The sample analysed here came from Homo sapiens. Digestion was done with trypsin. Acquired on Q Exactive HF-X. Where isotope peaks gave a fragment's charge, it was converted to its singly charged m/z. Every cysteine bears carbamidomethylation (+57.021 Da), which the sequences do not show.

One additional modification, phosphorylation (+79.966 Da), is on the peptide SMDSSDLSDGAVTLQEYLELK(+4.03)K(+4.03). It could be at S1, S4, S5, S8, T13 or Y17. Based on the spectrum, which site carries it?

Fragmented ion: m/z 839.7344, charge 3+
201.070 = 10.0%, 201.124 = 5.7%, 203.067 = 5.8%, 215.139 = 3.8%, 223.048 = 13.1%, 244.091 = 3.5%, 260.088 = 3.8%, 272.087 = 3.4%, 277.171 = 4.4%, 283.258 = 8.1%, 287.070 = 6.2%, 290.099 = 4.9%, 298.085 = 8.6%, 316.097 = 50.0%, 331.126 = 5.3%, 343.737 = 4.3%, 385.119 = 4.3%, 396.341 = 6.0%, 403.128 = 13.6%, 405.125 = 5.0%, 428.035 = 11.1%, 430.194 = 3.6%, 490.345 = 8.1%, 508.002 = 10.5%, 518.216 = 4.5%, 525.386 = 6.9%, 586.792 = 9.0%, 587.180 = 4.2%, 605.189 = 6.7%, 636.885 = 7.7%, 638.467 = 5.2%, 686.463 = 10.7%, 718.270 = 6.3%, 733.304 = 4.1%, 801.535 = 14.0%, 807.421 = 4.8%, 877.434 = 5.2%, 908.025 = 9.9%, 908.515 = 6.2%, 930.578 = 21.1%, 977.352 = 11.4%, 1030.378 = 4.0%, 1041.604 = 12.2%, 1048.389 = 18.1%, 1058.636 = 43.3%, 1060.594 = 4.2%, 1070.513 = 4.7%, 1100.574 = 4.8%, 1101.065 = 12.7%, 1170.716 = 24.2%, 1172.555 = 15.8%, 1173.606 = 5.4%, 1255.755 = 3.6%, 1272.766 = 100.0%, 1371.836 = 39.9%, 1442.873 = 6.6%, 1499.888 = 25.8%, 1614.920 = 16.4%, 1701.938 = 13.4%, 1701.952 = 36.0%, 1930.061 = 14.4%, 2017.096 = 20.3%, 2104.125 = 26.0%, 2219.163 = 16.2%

It sits on S1: S(+79.97)MDSSDLSDGAVTLQEYLELK(+4.03)K(+4.03). Checked against y_19 at 2104.125 and y_20 at 2219.163: S1 fits, no fit for S4. The fragment evidence, y_18 at 2017.096, y_19 at 2104.125 and y_20 at 2219.163, agrees with S1 but not with S5. Take y_15 at 1701.952, y_18 at 2017.096 and y_19 at 2104.125: this evidence fits S1 and not S8.

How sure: 95%
Labelled peaks: b_2-H3PO4 201.070; int LS 201.124; int DS 203.067; int TL 215.139; int DGA 244.091; int SDG 260.088; int DSS-H2O 272.087; y_2 283.258; int DSS 290.099; b_3-H3PO4 316.097; int SDGA 331.126; y_3 396.341; b_4-H3PO4 403.128; int DSSD 405.125; y_4 525.386; b_6-H3PO4 605.189; y_10^2+ 636.885; y_5 638.467; b_7-H3PO4 718.270; y_6 801.535; y_16^2+ 908.025; y_7 930.578; b_10-H3PO4 977.352; y_8-NH3 1041.604; b_11-H3PO4 1048.389; y_8 1058.636; y_20-H2O^2+ 1101.065; y_10 1272.766; y_11 1371.836; y_12 1442.873; y_13 1499.888; y_14 1614.920; y_15 1701.952; y_17 1930.061; y_18 2017.096; y_19 2104.125; y_20 2219.163